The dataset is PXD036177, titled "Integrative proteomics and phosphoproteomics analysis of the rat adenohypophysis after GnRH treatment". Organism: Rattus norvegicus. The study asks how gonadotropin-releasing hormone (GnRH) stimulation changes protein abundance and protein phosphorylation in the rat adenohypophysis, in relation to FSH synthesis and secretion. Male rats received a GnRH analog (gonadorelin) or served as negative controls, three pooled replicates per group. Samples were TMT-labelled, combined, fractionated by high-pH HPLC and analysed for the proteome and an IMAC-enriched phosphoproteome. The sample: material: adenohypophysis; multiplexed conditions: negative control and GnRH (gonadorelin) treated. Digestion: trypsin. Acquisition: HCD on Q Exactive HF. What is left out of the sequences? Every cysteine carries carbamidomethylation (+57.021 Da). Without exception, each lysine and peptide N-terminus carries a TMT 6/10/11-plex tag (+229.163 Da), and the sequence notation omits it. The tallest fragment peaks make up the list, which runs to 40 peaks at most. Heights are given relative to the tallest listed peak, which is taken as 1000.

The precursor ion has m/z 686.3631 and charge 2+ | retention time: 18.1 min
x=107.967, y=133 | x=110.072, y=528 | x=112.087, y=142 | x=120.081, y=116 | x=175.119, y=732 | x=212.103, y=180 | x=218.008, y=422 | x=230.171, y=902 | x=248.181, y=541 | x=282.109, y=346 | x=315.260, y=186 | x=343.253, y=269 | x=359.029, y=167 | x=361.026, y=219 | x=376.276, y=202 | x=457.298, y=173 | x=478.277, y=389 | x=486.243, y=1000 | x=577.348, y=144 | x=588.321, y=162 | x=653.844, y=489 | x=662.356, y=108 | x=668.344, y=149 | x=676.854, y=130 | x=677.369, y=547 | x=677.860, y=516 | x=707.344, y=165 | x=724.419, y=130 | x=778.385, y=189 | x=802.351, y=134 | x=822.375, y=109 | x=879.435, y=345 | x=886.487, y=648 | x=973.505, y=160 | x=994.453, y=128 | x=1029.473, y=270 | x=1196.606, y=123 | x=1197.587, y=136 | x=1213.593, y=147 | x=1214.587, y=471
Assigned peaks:
  486.243 y4
  230.171 cleaved tag
  175.119 y1
  886.487 b6
  677.369 parent-H2O++
  110.072 immonium H
  677.860 parent-NH3++
  1029.473 y9
  343.253 b1
  315.260 a1
  457.298 b2
  973.505 b7
  112.087 immonium R-NH3
  802.351 y7
Call: LNLSNDSHSR
Confidence: 99%
Alternative assignments: none
Mods: only the fixed ones | Elemental formula: C53[13C]4H95N18[15N]O20 | Monoisotopic mass: 1370.7105 Da | Intensity explained: 52% | Bonds covered: 6 of 9 | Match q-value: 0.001 | Neutral mass: 1370.712 Da